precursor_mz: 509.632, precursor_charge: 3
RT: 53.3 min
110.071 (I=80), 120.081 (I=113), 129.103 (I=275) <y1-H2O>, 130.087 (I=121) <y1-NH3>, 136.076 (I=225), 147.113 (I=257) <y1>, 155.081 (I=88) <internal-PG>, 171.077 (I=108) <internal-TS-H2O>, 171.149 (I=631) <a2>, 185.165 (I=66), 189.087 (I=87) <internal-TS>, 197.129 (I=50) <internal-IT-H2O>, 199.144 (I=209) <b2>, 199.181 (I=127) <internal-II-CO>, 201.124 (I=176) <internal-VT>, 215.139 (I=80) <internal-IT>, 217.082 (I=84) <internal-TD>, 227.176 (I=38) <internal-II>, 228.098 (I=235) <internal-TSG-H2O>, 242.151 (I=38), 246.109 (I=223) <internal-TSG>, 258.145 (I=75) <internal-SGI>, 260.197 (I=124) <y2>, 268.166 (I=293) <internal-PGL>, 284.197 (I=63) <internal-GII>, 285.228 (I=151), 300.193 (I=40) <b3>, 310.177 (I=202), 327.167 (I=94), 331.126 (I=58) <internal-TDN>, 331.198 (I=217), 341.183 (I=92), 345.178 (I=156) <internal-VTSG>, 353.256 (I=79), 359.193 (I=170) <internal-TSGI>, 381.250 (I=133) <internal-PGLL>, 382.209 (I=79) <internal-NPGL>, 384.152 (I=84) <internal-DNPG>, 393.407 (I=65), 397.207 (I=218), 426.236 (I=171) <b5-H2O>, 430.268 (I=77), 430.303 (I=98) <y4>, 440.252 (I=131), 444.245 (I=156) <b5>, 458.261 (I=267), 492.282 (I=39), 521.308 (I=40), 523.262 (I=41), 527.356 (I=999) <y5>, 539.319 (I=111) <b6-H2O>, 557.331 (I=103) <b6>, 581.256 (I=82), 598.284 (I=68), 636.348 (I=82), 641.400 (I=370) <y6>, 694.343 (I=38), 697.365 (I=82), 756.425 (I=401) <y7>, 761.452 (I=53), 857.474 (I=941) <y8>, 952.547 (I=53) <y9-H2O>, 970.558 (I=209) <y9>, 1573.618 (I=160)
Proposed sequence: VVTSGIITDNPGLLK
Confidence: almost certain
Competing matches: none
Explained intensity: 73% | Protein: (R)-2-hydroxyglutaryl-CoA dehydratase subunit beta (hgdB, A0A0B7GRP3) | Position in protein: 235-249 | Neutral mass: 1525.874 Da

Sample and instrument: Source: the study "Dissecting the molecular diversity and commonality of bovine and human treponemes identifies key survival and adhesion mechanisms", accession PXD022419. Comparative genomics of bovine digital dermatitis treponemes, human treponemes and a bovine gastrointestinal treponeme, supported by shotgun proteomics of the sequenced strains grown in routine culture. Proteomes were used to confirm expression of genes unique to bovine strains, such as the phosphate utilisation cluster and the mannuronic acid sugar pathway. Conditions of this sample: organism: Treponema phagedenis; material: cell pellet. Cleavage enzyme: trypsin. Data were collected on Q Exactive.